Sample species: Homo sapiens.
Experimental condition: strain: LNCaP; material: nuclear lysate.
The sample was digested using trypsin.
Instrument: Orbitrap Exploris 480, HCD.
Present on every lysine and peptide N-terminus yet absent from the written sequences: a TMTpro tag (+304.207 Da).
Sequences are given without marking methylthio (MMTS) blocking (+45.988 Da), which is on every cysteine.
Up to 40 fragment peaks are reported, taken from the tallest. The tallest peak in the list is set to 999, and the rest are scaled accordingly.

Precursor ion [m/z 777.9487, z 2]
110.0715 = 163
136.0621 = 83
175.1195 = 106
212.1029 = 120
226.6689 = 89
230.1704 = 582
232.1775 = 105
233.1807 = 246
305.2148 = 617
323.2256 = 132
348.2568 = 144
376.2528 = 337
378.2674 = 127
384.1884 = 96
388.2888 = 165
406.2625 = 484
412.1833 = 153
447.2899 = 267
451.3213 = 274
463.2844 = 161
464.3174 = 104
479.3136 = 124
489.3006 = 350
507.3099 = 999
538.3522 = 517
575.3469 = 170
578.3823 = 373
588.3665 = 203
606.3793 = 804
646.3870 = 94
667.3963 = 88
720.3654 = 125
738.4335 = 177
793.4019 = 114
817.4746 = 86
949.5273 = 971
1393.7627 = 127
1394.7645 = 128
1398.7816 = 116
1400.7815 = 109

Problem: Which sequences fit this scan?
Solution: TTVPNAESK
Conf.: 0.99

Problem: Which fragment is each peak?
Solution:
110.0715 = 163 [unassigned]
136.0621 = 83 [unassigned]
175.1195 = 106 [unassigned]
212.1029 = 120 [internal-PN]
226.6689 = 89 [unassigned]
230.1704 = 582 [unassigned]
232.1775 = 105 [unassigned]
233.1807 = 246 [unassigned]
305.2148 = 617 [whole tag]
323.2256 = 132 [unassigned]
348.2568 = 144 [unassigned]
376.2528 = 337 [unassigned]
378.2674 = 127 [a1]
384.1884 = 96 [unassigned]
388.2888 = 165 [unassigned]
406.2625 = 484 [b1]
412.1833 = 153 [internal-PNAE]
447.2899 = 267 [unassigned]
451.3213 = 274 [y1]
463.2844 = 161 [unassigned]
464.3174 = 104 [unassigned]
479.3136 = 124 [a2]
489.3006 = 350 [b2-H2O]
507.3099 = 999 [b2]
538.3522 = 517 [y2]
575.3469 = 170 [unassigned]
578.3823 = 373 [a3]
588.3665 = 203 [b3-H2O]
606.3793 = 804 [b3]
646.3870 = 94 [unassigned]
667.3963 = 88 [y3]
720.3654 = 125 [unassigned]
738.4335 = 177 [y4]
793.4019 = 114 [unassigned]
817.4746 = 86 [b5]
949.5273 = 971 [y6]
1393.7627 = 127 [unassigned]
1394.7645 = 128 [unassigned]
1398.7816 = 116 [unassigned]
1400.7815 = 109 [unassigned]

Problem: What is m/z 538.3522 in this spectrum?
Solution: The peak at m/z 538.3522 comes from y2, that is, the last 2 residues (SK), charge 1+.

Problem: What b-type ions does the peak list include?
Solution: b1, b2, b3 and b5.